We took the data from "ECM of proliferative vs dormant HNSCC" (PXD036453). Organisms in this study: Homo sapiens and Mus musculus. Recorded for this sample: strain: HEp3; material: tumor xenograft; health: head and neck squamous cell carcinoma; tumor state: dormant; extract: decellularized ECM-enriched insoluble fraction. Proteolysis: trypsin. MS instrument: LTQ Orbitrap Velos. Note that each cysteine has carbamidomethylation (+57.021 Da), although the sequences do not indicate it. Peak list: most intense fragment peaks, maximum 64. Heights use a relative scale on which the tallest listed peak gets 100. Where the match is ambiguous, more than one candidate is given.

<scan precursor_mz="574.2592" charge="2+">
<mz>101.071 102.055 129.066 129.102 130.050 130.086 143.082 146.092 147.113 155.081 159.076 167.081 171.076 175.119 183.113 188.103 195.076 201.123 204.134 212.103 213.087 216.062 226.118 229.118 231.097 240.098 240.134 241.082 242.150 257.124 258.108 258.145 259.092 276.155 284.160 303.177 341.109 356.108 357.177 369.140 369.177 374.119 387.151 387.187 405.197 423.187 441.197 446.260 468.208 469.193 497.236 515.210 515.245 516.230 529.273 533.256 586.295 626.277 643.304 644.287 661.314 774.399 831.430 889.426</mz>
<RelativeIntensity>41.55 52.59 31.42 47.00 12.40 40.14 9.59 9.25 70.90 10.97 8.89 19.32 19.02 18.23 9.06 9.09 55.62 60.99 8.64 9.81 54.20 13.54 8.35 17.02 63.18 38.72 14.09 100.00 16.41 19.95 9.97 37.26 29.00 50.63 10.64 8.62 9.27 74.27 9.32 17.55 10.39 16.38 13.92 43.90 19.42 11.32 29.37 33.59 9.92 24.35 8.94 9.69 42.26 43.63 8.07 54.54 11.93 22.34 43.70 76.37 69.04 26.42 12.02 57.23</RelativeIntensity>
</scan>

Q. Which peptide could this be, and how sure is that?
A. EEDLQQEEK 99%

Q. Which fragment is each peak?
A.
| m/z | ion |
|---|---|
| 101.071 | imm. Q |
| 102.055 | a1 |
| 129.102 | y1-H2O |
| 130.086 | y1-NH3 |
| 147.113 | y1 |
| 201.123 | int(DL-CO) |
| 229.118 | int(DL) |
| 231.097 | a2 |
| 240.098 | int(QE-H2O) |
| 241.082 | b2-H2O |
| 242.150 | int(LQ) |
| 257.124 | int(QQ) |
| 258.108 | int(QE) |
| 258.145 | y2-H2O |
| 259.092 | b2 |
| 276.155 | y2 |
| 356.108 | b3-H2O |
| 357.177 | int(DLQ) |
| 369.140 | int(QEE-H2O) |
| 374.119 | b3 |
| 387.151 | int(QEE) |
| 387.187 | y3-H2O |
| 405.197 | y3 |
| 469.193 | b4-H2O |
| 515.210 | int(QQEE) |
| 515.245 | y4-H2O |
| 516.230 | y4-NH3 |
| 533.256 | y4 |
| 643.304 | y5-H2O |
| 644.287 | y5-NH3 |
| 661.314 | y5 |
| 774.399 | y6 |
| 889.426 | y7 |

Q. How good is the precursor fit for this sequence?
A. Against the calculated m/z of 574.2593, the error is -0.2 ppm.

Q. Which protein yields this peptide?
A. Trichohyalin (Tchh, A0A0B4J1F9, Mus musculus), residues 546 to 554.